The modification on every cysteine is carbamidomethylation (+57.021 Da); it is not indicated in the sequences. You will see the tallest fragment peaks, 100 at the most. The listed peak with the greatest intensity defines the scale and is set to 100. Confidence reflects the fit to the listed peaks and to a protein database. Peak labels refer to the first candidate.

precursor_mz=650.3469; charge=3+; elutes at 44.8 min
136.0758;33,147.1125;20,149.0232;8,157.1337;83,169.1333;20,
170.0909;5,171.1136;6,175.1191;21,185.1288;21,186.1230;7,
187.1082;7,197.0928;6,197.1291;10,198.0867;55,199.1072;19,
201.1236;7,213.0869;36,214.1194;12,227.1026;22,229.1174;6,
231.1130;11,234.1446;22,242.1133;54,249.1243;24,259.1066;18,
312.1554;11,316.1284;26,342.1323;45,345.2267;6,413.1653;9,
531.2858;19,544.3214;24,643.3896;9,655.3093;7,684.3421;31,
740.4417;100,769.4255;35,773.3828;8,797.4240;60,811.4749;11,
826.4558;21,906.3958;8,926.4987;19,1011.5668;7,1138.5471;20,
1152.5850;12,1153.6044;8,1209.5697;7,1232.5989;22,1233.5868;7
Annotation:
y_1+ 175.1191
y_3+ 345.2267
internal-PEDA 413.1653
y_5+ 544.3214
y_6+ 643.3896
b_7+ 684.3421
y_7+ 740.4417
a_8+ 769.4255
b_8+ 797.4240
y_8+ 811.4749
y_9+ 926.4987
b_11+ 1138.5471
y_11+ 1152.5850
b_12+ 1209.5697
Candidate peptides:
1) GGIRDGQLPEDAPVAQIGR [99%]
Modifications: none
Explained intensity: 34%
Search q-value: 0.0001
Neutral mass: 1948.019 Da
Order not shown by the fragments: G1-Q7, P9-E10, A15-Q16, I17-G18

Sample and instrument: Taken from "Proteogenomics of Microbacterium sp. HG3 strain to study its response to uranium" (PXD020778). Species sampled: Microbacterium sp. Experimental condition: strain: HG3. Digestion: trypsin. Measurements were performed with Q Exactive HF as the instrument.